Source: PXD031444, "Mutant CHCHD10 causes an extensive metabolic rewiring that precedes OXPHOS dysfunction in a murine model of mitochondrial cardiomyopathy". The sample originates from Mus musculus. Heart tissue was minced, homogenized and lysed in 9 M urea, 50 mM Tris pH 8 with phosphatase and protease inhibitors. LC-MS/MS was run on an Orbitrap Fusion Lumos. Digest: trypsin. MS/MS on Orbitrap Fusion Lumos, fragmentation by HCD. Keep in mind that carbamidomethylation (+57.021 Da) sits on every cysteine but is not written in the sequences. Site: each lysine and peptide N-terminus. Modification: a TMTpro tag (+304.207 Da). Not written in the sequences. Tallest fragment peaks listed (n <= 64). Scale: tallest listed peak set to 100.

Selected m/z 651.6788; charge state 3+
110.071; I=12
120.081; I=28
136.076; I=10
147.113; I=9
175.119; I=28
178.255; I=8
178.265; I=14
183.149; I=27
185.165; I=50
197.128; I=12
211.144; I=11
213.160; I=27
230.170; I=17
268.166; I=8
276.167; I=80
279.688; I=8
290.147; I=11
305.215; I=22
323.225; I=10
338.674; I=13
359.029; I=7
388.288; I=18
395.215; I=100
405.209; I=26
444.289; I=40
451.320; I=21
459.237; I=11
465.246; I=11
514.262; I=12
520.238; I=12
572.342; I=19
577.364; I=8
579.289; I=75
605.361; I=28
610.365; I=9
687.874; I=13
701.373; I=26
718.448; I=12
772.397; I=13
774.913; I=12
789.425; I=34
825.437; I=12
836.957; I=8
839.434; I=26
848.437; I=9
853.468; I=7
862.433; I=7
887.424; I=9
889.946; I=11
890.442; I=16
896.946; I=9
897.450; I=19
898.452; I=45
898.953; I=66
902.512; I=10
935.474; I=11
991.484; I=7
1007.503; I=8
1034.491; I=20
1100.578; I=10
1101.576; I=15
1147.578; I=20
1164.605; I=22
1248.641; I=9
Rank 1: CNPLLFDLRDETR [firm]
Mods: only the fixed ones; Elemental formula: C78[13C]7H138N22[15N]2O26S; Calculated monoisotopic mass: 1952.0110 Da; Matched intensity: 48%; Cleavages seen: 10 of 12
Peaks accounted for: 120.081 F immonium | 175.119 y1 | 183.149 internal PL-CO | 211.144 internal PL | 276.167 y2 | 305.215 intact tag | 338.674 y5++ | 395.215 y6++ | 405.209 y3 | 465.246 b1 | 514.262 internal LRDE | 520.238 y4 | 579.289 b2 | 687.874 y11++ | 772.397 b4-NH3 | 774.913 b10++ | 789.425 b4 | 839.434 b11++ | 887.424 y7-NH3 | 902.512 b5 | 1034.491 y8-NH3 | 1147.578 b7-NH3 | 1164.605 b7